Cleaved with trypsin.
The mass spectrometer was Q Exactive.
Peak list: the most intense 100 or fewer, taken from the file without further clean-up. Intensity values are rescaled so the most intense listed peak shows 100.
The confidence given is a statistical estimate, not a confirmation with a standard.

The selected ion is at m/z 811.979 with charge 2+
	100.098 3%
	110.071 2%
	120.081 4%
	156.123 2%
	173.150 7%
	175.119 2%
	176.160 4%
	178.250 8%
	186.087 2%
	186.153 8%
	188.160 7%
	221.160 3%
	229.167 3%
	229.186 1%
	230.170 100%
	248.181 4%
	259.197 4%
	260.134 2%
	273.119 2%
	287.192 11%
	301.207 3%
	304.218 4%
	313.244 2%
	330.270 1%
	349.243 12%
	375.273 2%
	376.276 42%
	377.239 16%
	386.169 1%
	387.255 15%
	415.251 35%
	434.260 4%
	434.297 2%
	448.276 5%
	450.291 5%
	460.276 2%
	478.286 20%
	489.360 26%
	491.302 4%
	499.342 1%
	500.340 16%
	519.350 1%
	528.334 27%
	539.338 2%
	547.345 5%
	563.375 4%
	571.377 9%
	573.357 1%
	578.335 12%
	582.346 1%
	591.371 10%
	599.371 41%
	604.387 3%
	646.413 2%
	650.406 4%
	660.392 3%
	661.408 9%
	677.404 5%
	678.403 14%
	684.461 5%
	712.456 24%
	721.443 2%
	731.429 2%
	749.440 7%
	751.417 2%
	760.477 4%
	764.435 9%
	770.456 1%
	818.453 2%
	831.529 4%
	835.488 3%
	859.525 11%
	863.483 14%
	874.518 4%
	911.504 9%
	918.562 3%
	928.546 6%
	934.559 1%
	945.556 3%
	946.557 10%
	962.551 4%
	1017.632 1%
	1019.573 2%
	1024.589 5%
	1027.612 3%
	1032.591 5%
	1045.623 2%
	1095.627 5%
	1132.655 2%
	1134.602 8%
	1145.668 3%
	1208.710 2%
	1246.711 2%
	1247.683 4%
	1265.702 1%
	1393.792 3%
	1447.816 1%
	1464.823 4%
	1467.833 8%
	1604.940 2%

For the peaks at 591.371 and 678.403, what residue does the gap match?
The interval measures 87.032 and matches serine (S), residue mass 87.032.

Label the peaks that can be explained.
- 120.081: F immonium
- 230.170: intact tag
- 273.119: int(SAN)
- 349.243: a1
- 376.276: y1
- 377.239: b1
- 386.169: int(NVGD)
- 450.291: a2
- 460.276: b2-H2O
- 478.286: b2
- 489.360: y2
- 563.375: a3
- 573.357: b3-H2O
- 591.371: b3
- 604.387: y3
- 650.406: a4
- 660.392: b4-H2O
- 661.408: y4
- 678.403: b4
- 721.443: a5
- 731.429: b5-H2O
- 749.440: b5
- 760.477: y5
- 835.488: a6
- 863.483: b6
- 874.518: y6
- 934.559: a7
- 945.556: y7
- 962.551: b7
- 1019.573: b8
- 1032.591: y8
- 1134.602: b9
- 1145.668: y9
- 1246.711: y10
- 1247.683: b10

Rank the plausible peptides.
1) (+229.16)-FTLSANVGDLK(+229.16) | 0.99

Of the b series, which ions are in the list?
b1, b2, b3, b4, b5, b6, b7, b8, b9 and b10.

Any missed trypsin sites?
No, none.